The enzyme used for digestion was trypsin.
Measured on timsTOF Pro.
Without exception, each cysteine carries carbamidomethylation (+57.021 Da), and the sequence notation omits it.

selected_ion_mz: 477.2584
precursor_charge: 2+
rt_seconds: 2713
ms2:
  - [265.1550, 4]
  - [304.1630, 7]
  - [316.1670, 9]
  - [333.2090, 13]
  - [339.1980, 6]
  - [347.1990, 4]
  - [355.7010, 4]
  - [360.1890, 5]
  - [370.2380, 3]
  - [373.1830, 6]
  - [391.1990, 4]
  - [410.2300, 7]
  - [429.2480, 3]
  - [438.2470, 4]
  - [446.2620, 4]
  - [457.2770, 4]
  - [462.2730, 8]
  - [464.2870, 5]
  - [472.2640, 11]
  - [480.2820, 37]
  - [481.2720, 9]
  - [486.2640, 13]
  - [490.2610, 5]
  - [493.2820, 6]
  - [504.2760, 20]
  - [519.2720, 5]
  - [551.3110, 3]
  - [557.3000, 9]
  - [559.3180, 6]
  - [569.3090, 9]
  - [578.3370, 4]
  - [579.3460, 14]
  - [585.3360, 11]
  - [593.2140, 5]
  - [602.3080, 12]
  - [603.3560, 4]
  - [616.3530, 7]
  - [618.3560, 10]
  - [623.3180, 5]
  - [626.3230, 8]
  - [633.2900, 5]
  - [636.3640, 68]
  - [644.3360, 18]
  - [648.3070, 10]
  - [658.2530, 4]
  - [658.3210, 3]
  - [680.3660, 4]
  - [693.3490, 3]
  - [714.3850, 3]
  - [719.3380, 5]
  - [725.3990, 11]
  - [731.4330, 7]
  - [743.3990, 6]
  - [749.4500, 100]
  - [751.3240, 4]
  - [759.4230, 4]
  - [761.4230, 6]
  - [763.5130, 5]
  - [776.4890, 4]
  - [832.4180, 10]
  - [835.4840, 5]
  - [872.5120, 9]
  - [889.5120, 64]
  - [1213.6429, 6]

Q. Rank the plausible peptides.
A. GM(ox)LGVFSVK
Conf.: 0.99

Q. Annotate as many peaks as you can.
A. internal GVF (304.1630); y3 (333.2090); y4-H2O (462.2730); y4 (480.2820); b6-CH4SO (557.3000); y5 (579.3460); y6-H2O (618.3560); y6 (636.3640); b7-CH4SO (644.3360); y7-H2O (731.4330); b8-CH4SO (743.3990); y7 (749.4500)

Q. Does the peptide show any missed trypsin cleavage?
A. Missed sites: 0.

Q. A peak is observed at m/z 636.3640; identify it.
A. m/z 636.3640 is y6: the last 6 residues (GVFSVK), charge 1+.

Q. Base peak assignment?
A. The signal at m/z 749.4500 corresponds to y7, namely the last 7 residues (LGVFSVK), charge 1+.

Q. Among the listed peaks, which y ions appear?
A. y3, y4, y5, y6 and y7.